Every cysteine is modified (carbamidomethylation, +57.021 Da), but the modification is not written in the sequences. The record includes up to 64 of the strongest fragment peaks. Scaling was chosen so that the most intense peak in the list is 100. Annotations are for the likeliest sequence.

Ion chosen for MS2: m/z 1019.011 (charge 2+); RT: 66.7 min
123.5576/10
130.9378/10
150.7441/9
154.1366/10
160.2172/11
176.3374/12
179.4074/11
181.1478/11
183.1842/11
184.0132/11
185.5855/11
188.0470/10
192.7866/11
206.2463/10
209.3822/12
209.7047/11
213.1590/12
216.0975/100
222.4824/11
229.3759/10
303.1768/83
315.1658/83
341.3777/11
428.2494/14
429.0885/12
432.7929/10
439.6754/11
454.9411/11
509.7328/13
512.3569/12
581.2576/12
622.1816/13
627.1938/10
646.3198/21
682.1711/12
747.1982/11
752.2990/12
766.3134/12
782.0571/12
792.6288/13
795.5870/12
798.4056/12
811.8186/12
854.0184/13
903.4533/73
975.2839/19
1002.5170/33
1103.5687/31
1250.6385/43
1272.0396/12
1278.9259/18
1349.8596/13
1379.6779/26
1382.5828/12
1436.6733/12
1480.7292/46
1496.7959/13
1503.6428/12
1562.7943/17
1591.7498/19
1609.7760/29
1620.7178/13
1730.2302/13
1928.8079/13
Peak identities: 303.18 y2 +QR; 646.32 y5 +VED; 903.45 y8 +SGL; 1002.52 y9 +V; 1103.57 y10 +T; 1250.64 y11 +F; 1379.68 y12 +E; 1480.73 y13 +T; 1609.78 y14 +E; 216.10 b2 +TN; 315.17 b3 +V; 428.25 b4 +L; 798.41 y7-H2O; 1591.75 y14-H2O; 213.16 internal-VL
Likeliest peptide: TNVLETEFTVSGLVEDQR (prob. 0.99)
PTMs: none | Chemical formula: C87H141N23O33 | Explained intensity: 52% | Cleavages seen: 11 of 17 | Protein match: Titin (TTN, Q8WZ42) | Residues: 25582-25599 | Residues the ladder does not order: T1-N2, S11-L13, V14-D16, Q17-R18

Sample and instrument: organism=Homo sapiens. Recorded for this sample: clinical group: histologically normal; time: adult; material: esophagus; extract: basic reversed-phase peptide fractionation; method: basic reversed-phase fractionation, LTQ Orbitrap Elite; fraction: 10. Dissociation method: HCD.